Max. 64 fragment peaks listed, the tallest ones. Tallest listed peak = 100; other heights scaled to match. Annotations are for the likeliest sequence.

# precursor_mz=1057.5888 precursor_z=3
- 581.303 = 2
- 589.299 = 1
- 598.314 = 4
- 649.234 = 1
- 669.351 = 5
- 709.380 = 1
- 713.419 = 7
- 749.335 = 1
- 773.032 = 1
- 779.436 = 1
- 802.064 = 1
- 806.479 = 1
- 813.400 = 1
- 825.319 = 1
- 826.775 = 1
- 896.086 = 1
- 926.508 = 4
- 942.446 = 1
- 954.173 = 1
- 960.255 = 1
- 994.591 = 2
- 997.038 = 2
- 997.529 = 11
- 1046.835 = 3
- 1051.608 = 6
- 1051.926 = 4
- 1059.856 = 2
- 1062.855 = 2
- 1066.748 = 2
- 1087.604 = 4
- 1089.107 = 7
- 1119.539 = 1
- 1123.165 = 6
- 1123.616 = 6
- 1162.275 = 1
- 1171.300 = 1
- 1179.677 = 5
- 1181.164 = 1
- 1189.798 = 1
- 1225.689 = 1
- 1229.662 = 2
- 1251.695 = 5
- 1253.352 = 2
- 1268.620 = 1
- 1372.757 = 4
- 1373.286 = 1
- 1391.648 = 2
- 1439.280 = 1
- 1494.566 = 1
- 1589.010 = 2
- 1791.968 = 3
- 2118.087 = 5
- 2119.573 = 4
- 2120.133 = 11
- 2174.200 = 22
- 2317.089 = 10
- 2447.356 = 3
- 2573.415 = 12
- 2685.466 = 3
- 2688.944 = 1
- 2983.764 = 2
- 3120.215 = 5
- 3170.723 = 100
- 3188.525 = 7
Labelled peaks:
- y7, 713.419
- y10 +PIA, 994.591
- y11 +G, 1051.608
- y12 +Q, 1179.677
- y21, 2174.200
- y21(2+), 1087.604
- y25(2+), 1251.695
- y26 +A, 2573.415
- b6, 598.314
- b7 +A, 669.351
- b9 +GS, 813.400
- b10 +L, 926.508
- b11 +A, 997.529
- b18, 1791.968
- b21 +TVQ, 2120.133
- b25(2+), 1229.662
- b6-NH3, 581.303
- precursor-NH3(3+), 1051.926
- precursor, 3170.723
Top candidate: EAVQGIAGSLAPPLTKEETVQGPIAPATSLPK
Probability: 90%
Mods: none
Formula: C141H236N36O46
Monoisotopic mass: 3169.7234 Da
Mass error: +6.7 ppm
Share of listed intensity explained: 65%
Cleavages seen: 10 of 31
Organism: Homo sapiens
Observed mass: 3169.745 Da

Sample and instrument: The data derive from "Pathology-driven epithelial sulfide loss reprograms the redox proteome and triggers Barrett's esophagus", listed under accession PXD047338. The sample analysed here came from Homo sapiens. Experimental condition: material: esophageal biopsy. Digestion protease: trypsin. Data acquired on timsTOF Pro 2.